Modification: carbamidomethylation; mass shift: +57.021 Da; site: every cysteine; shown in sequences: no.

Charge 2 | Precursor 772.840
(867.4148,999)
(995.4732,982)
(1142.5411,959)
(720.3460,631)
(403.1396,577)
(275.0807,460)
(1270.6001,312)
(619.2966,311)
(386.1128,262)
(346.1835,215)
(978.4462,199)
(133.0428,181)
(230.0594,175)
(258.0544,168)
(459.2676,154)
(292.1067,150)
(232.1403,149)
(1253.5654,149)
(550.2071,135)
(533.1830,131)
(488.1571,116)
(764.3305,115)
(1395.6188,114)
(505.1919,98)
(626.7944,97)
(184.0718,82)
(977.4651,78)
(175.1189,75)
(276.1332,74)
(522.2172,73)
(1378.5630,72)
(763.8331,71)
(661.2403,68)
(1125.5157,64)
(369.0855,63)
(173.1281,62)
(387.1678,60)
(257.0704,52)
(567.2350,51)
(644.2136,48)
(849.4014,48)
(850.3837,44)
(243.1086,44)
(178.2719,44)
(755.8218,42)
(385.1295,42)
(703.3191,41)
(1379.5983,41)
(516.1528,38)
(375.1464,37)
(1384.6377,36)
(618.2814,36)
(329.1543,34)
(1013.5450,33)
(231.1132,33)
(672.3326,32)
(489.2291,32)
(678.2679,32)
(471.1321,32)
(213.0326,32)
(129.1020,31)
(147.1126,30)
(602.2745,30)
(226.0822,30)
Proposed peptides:
1) CNQFQFTCLNGR, probability 99%
Molecular formula: C64H97N21O20S2
Backbone bonds with an ion: 11 of 11
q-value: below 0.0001
Observed mass: 1543.665 Da
Order not shown by the fragments: none
Marked peaks:
- a1+, 133.0428
- y1+, 175.1189
- y2+, 232.1403
- NQ internal, 243.1086
- b2-H2O+, 257.0704
- b2-NH3+, 258.0544
- b2+, 275.0807
- QF internal, 276.1332
- y3-NH3+, 329.1543
- y3+, 346.1835
- a3+, 375.1464
- b3-H2O+, 385.1295
- b3-NH3+, 386.1128
- b3+, 403.1396
- y4+, 459.2676
- a4+, 522.2172
- b4-NH3+, 533.1830
- b4+, 550.2071
- y5-NH3+, 602.2745
- y5+, 619.2966
- y10-H2O++, 626.7944
- b5-NH3+, 661.2403
- b5+, 678.2679
- y6-NH3+, 703.3191
- y6+, 720.3460
- prec-H2O++, 763.8331
- prec-NH3++, 764.3305
- y7-H2O+, 849.4014
- y7-NH3+, 850.3837
- y7+, 867.4148
- y8-H2O+, 977.4651
- y8-NH3+, 978.4462
- y8+, 995.4732
- y9-NH3+, 1125.5157
- y9+, 1142.5411
- y10-NH3+, 1253.5654
- y10+, 1270.6001
- y11+, 1384.6377

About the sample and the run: The sample is from Mus musculus. Conditions of this sample: material: kidney; time: adult; extract: 80S ribosome (monosome) proteins. Proteins were proteolysed with trypsin. The spectra come from Orbitrap Fusion Lumos, and fragmentation was by HCD.